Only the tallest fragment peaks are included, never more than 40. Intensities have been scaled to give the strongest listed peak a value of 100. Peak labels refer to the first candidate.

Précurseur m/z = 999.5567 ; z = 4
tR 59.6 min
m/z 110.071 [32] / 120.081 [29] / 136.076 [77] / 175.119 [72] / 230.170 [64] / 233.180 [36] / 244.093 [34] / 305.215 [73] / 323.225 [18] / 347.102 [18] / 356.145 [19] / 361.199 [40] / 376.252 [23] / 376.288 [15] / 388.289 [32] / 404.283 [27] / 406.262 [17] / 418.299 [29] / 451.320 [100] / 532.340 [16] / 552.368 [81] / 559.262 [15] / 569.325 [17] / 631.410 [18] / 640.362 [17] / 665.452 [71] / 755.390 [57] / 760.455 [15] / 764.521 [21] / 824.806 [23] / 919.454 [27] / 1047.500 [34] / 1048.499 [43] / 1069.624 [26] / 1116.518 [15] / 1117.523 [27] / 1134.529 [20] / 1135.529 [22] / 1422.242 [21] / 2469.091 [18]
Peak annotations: 451.320 (y1 +K[+304.2071]) | 552.368 (y2 +T) | 665.452 (y3 +L) | 764.521 (y4 +V) | 1069.624 (y7 +SSM) | 404.283 (b1 +[+304.2071]-V) | 532.340 (b2 +Q) | 631.410 (b3 +V) | 760.455 (b4 +E) | 824.806 (b13(3+)) | 640.362 (y9-H2O(2+)) | 376.288 (a1) | 356.145 (PEE internal) | 120.081 (immonium F) | 136.076 (immonium Y) | 305.215 (intact tag)
Candidate sequences:
1. [+304.2071]-VQVEYK[+304.2071]GETK[+304.2071]SFYPEEVSSMVLTK[+304.2071]: very likely, 90%
Modified residues: a TMTpro tag on the N-terminus, a TMTpro tag on K6, a TMTpro tag on K10 and a TMTpro tag on K24 | Molecular formula: C157[13C]28H296N32[15N]8O53S | Backbone bonds with an ion: 10 of 23 | Protein match: Heat shock cognate 71 kDa protein (HSPA8, P11142) | Protein positions: 103-126 | Taxon: Homo sapiens | Neutral mass: 3994.198 Da

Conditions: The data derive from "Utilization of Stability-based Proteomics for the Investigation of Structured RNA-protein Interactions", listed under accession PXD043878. organism=Homo sapiens. Proteins were digested with trypsin. MS instrument: Orbitrap Exploris 480 | fragmentation: HCD.